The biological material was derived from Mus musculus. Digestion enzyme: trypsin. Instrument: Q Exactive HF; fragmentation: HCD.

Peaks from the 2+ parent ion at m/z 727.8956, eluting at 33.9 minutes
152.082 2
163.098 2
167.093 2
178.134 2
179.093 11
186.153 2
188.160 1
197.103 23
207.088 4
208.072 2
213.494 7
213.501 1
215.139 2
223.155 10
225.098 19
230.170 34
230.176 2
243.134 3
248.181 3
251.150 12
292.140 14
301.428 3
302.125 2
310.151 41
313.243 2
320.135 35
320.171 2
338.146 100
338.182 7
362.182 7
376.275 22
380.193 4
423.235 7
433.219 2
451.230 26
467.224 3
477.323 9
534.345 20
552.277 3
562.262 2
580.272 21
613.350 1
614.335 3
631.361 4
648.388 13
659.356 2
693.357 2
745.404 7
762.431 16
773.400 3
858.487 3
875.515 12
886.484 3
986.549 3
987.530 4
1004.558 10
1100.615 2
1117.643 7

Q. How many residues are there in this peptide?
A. 11 residues long.

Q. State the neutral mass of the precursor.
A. Applying (m/z − 1.00728) × 2 yields 1453.777 Da.

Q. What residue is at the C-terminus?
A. Lysine, written K.

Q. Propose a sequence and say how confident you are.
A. (+42.01)-ASHLELNNGTK(+229.16) - 99%

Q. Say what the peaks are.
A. 197.10 -> int SH-CO, 207.09 -> int SH-H2O, 215.14 -> int LE-CO, 223.16 -> int HL-CO, 225.10 -> int SH, 230.17 -> cleaved tag, 243.13 -> int LE, 251.15 -> int HL, 310.15 -> a3, 320.14 -> b3-H2O, 320.17 -> int SHL-H2O, 338.15 -> b3, 338.18 -> int SHL, 362.18 -> int HLE-H2O, 376.28 -> y1, 380.19 -> int HLE, 423.24 -> a4, 433.22 -> b4-H2O, 451.23 -> b4, 467.22 -> int SHLE, 477.32 -> y2, 534.35 -> y3, 552.28 -> a5, 562.26 -> b5-H2O, 580.27 -> b5, 631.36 -> y4-NH3, 648.39 -> y4, 693.36 -> b6, 745.40 -> y5-NH3, 762.43 -> y5, 858.49 -> y6-NH3, 875.52 -> y6, 986.55 -> y7-H2O, 987.53 -> y7-NH3, 1004.56 -> y7, 1100.62 -> y8-NH3, 1117.64 -> y8